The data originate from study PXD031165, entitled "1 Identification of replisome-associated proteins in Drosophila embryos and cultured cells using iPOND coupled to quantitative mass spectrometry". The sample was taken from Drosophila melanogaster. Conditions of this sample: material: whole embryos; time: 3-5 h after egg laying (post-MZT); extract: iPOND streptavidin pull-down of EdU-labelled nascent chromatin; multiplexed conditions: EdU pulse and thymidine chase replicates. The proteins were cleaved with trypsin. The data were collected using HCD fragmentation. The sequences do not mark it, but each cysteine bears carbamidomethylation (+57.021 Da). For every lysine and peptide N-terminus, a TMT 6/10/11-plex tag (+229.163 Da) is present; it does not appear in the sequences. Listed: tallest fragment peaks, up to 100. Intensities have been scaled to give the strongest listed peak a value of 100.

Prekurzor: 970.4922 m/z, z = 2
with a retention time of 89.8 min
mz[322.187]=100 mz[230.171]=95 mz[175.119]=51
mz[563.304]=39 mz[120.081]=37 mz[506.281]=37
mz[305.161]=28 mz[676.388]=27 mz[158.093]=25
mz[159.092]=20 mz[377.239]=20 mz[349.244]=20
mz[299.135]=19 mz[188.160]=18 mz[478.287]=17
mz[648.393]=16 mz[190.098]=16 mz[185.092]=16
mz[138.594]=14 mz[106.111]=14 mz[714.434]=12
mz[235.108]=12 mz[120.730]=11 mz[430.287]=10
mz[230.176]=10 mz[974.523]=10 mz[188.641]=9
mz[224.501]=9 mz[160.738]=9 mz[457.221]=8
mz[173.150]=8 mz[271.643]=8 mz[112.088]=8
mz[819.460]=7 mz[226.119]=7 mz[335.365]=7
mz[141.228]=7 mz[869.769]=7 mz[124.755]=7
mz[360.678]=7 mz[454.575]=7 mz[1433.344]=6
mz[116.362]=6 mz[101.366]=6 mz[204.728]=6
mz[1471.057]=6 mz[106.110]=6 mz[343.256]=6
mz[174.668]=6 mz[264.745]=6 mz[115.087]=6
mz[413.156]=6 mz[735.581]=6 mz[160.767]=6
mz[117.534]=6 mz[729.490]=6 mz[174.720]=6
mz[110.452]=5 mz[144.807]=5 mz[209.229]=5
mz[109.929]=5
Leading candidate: FEGLPSNWTELDFR
How sure: near certain
PTMs: only the fixed ones
Share of listed intensity explained: 63%
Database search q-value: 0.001
Taxon: Drosophila melanogaster
Observed mass: 1938.970 Da
Stretches of unproven order: P5-N7, W8-D12
Fragment matches: 112.088 is imm(R-NH3) | 120.081 is imm(F) | 158.093 is y1-NH3 | 159.092 is imm(W) | 175.119 is y1 | 185.092 is internal PS | 230.171 is intact tag | 299.135 is internal PSN | 305.161 is y2-NH3 | 322.187 is y2 | 349.244 is a1 | 377.239 is b1 | 478.287 is a2 | 506.281 is b2 | 563.304 is b3 | 648.393 is a4 | 676.388 is b4 | 974.523 is b7